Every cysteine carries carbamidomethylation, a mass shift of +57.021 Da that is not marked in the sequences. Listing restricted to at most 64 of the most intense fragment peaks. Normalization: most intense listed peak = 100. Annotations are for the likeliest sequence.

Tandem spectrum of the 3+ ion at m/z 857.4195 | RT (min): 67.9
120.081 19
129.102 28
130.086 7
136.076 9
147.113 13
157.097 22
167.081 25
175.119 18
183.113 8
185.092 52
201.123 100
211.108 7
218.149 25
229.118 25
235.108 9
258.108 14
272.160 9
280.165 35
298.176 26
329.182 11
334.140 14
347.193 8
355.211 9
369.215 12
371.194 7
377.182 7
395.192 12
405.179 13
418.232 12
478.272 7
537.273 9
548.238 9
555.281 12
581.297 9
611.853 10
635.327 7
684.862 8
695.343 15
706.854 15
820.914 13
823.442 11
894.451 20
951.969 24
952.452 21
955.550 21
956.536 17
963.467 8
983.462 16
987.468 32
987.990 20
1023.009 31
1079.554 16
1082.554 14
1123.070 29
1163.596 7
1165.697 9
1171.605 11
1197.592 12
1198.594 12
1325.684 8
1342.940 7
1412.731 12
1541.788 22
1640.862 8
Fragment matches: y(1) +K 147.113 | y(2) +A 218.149 | y(3) +E 347.193 | y(4) +A 418.232 | y(5) +Y 581.297 | y(6) +N 695.343 | y(7) +K 823.442 | y(8) +C 983.462 | y(12)^2 706.854 | y(14)^2 +VE 820.914 | y(15)^2 +F 894.451 | y(17)^2 +AD 987.468 | b(2) +DL 229.118 | y(1)-H2O 129.102 | y(1)-NH3 130.086 | y(3)-H2O 329.182 | b(2)-H2O 211.108 | b(4)-H2O 395.192 | a(2) 201.123 | a(3) 298.176 | internal AAD 258.108 | internal SLA 272.160 | internal ADF 334.140 | internal PSLA 369.215 | internal LAAD 371.194 | internal AADF 405.179 | internal PSLAAD 555.281 | Imm-F 120.081 | Imm-Y 136.076
Top candidate: DLPSLAADFVESKDVCKNYAEAK (very high)
Modified residues: only the fixed ones | Formula: C112H176N28O39S | Theoretical neutral mass: 2569.2370 Da | Precursor error: -0.1 ppm | Backbone bonds with an ion: 13 of 22 | Organism: Homo sapiens | Observed mass: 2569.237 Da

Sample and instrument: Sample origin: Homo sapiens. Sample details: clinical group: histologically normal; time: fetal; material: gut; extract: basic reversed-phase peptide fractionation; method: basic reversed-phase fractionation, LTQ Orbitrap Elite; fraction: 23. Which fragmentation method? HCD.